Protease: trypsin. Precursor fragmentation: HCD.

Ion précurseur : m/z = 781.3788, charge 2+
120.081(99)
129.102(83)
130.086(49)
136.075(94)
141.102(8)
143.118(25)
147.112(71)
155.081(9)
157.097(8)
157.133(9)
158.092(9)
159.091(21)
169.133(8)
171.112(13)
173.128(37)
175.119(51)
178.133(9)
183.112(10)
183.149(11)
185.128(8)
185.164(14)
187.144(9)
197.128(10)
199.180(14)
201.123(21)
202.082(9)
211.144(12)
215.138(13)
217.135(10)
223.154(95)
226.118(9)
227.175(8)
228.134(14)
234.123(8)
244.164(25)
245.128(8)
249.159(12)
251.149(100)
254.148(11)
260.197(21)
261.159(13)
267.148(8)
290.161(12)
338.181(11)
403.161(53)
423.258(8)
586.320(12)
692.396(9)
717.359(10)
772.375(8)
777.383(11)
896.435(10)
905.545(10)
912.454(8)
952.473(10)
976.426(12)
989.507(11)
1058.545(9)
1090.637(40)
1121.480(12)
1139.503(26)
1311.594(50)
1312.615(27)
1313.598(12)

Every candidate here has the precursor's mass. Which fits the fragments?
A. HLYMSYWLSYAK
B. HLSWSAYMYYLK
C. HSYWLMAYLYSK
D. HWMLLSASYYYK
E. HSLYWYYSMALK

Answer B: HLSWSAYMYYLK. The counts of b and y ions that match are 3 for A, 10 for B, 1 for C, 1 for D and 3 for E.

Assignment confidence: 99%
Labelled peaks: 251.149 -> b2 | 223.154 -> a2 | 136.075 -> imm. Y | 129.102 -> y1-H2O | 147.112 -> y1 | 1311.594 -> y10 | 130.086 -> y1-NH3 | 173.128 -> int LS-CO | 1139.503 -> b9 | 201.123 -> int LS | 260.197 -> y2 | 159.091 -> imm. W | 1121.480 -> b9-H2O | 586.320 -> y4 | 976.426 -> b8 | 338.181 -> b3 | 183.112 -> int LS-H2O | 717.359 -> y5 | 772.375 -> precursor-H2O++ | 423.258 -> y3